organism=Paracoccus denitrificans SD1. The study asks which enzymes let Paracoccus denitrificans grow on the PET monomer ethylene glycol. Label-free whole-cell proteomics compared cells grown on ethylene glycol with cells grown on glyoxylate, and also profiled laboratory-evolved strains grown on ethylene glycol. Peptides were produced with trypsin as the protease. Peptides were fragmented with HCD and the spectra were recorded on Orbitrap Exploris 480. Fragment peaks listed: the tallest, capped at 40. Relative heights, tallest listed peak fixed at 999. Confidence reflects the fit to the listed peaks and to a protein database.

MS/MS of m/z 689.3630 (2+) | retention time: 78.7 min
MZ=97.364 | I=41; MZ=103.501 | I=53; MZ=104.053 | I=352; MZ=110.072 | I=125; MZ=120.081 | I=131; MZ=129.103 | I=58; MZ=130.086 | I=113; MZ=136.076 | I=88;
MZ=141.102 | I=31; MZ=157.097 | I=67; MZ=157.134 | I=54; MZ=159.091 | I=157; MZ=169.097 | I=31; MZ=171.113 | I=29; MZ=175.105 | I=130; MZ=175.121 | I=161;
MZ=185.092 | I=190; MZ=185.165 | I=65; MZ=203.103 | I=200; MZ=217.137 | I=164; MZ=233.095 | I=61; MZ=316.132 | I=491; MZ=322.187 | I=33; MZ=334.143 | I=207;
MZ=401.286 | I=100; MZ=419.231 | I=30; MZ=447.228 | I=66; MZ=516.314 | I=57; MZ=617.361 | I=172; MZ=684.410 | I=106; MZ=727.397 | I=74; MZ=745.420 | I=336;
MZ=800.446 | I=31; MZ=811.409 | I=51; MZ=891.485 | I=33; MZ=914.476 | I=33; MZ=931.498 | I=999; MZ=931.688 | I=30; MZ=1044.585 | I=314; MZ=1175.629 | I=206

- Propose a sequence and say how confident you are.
  TTMIWQTDILR
Est. probability: 0.99

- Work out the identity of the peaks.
  104.053 [M immonium]; 159.091 [W immonium]; 175.105 [a(2)]; 175.121 [y(1)]; 185.092 [b(2)-H2O]; 203.103 [b(2)]; 233.095 [int. TM]; 316.132 [b(3)-H2O]; 334.143 [b(3)]; 401.286 [y(3)]; 419.231 [a(4)]; 447.228 [b(4)]; 516.314 [y(4)]; 617.361 [y(5)]; 745.420 [y(6)]; 914.476 [y(7)-NH3]; 931.498 [y(7)]; 1044.585 [y(8)]; 1175.629 [y(9)]

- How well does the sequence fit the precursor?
  Taking 689.3634 as the calculated m/z, the error equals -0.6 ppm.

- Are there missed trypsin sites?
  It has none.

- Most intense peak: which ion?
  The peak at m/z 931.498 belongs to y(7), i.e. the last 7 residues (WQTDILR), charge 1+.